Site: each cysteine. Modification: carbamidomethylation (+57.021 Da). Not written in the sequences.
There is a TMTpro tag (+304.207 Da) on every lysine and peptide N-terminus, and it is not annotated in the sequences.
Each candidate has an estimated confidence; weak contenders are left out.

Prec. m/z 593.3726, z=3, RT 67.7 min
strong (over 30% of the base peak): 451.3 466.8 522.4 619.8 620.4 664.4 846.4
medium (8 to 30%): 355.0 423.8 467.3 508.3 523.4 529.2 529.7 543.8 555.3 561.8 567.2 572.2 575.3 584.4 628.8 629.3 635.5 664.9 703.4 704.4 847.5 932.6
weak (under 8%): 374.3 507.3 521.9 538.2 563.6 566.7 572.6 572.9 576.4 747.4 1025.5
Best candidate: AATAAGVPVTIAK, 99%
Elemental formula: C68[13C]14H142N16[15N]4O22
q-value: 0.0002
Protein match: Phosphocarrier protein HPr (KY5_5977c, A0A291QHS7)
Location: 25-37
Protein's organism: Streptomyces formicae
Peak identities: 619.8 = b11-H2O++; 522.4 = y2+; 846.4 = b7+; 664.4 = b12++; 451.3 = y1+; 466.8 = y6++; 628.8 = b11++; 423.8 = b7++; 523.4 = y2+ isotope; 932.6 = y6+; 635.5 = y3+; 847.5 = b7+ isotope; 521.9 = b9++; 507.3 = y7-H2O++; 747.4 = b6+; 563.6 = b10-H2O++; 572.6 = b10++; 374.3 = b6++

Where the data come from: The biological material was derived from Streptomyces formicae. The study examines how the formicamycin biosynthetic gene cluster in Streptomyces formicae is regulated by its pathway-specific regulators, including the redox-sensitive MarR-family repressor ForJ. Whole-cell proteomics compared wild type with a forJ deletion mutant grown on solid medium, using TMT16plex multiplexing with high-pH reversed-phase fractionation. Experimental condition: material: whole-cell biomass; medium: SFM agar; time: 5 days growth. Proteolysis: trypsin. For these measurements the instrument was Orbitrap Eclipse and fragmentation was done by CID. The fragment scans are low resolution (about ±0.5 m/z).